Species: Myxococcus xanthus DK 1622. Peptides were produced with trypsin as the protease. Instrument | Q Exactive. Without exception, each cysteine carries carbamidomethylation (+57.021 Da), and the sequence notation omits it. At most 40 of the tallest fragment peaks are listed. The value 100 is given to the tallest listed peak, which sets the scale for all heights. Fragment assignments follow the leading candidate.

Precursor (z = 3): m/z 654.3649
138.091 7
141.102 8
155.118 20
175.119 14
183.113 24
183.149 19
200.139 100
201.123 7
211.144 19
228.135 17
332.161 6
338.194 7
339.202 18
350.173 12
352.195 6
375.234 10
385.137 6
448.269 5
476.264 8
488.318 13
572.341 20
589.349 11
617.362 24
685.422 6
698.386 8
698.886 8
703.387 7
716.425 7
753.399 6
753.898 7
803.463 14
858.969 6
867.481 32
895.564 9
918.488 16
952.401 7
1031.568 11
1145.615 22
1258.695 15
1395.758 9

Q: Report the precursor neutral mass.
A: Multiplying (m/z − 1.00728) by 3 gives a neutral mass of 1960.073 Da.

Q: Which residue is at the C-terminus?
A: R = arginine.

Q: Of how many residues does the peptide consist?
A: Residue count: 17.

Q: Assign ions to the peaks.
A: 175.119 -> y1; 375.234 -> y3; 488.318 -> y4; 617.362 -> y5; 716.425 -> y6; 803.463 -> y7; 918.488 -> y8; 1031.568 -> y9; 1145.615 -> y10; 1258.695 -> y11; 1395.758 -> y12; 698.386 -> y12^2; 867.481 -> y15^2; 228.135 -> b2; 703.387 -> b6; 352.195 -> b6^2; 753.399 -> y13-H2O^2; 753.898 -> y13-NH3^2; 858.969 -> y15-NH3^2; 200.139 -> a2; 183.113 -> internal-TV-H2O; 183.149 -> internal-LP-CO; 201.123 -> internal-TV; 211.144 -> internal-LP; 339.202 -> internal-PLQ; 476.264 -> internal-PLQH; 589.349 -> internal-PLQHL; 698.886 -> y12^2 iso1

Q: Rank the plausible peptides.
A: NLPLQHLNLDSVELTVR - 0.99

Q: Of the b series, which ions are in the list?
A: b2 and b6.

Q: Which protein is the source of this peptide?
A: Alpha-2-macroglobulin (MXAN_2417, Q1D9N6), residues 421 to 437.